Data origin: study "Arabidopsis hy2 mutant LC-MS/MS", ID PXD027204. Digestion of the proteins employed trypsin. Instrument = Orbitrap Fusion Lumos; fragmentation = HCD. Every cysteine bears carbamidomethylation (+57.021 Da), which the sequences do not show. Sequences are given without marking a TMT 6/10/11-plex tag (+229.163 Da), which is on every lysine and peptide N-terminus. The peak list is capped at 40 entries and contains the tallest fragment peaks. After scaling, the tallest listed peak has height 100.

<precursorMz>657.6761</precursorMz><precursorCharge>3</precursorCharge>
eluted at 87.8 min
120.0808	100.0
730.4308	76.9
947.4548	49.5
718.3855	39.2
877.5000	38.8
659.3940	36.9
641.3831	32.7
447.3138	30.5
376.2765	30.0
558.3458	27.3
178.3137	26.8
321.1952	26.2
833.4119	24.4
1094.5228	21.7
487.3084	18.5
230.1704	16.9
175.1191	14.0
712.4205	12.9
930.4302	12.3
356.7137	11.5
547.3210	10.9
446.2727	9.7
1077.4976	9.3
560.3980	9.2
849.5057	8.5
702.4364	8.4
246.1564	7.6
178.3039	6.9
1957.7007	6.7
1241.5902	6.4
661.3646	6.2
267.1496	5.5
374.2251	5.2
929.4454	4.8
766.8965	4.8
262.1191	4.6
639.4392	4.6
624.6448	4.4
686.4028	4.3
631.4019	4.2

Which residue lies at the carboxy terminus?
It is arginine (R).

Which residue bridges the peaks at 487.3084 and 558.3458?
gap=71.0374; residue=alanine (A); residue mass=71.0371

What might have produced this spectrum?
#1 SGLATAFFNDGNTSLAR [0.99]

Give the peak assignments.
Imm-F: 120.08
y1: 175.12
whole tag: 230.17
y2: 246.16
int FN: 262.12
b2: 374.23
y4: 446.27
b3: 487.31
y5: 547.32
b4: 558.35
a5: 631.40
b5-H2O: 641.38
b5: 659.39
y6: 661.36
a6: 702.44
b6-H2O: 712.42
y7: 718.39
b6: 730.43
y8: 833.41
a7: 849.51
b7: 877.50
y9-H2O: 929.45
y9-NH3: 930.43
y9: 947.45
y10-NH3: 1077.50
y10: 1094.52
y11: 1241.59

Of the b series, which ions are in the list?
b2, b3, b4, b5, b6 and b7.

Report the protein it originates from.
DEAD-box ATP-dependent RNA helicase 37 (RH37, Q84W89), residues 515 to 531; it is shared, with other genes numbering 2.

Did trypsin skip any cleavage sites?
Zero.

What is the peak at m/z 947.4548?
The ion y9 gives the peak at m/z 947.4548; it corresponds to the last 9 residues (NDGNTSLAR), charge 1+.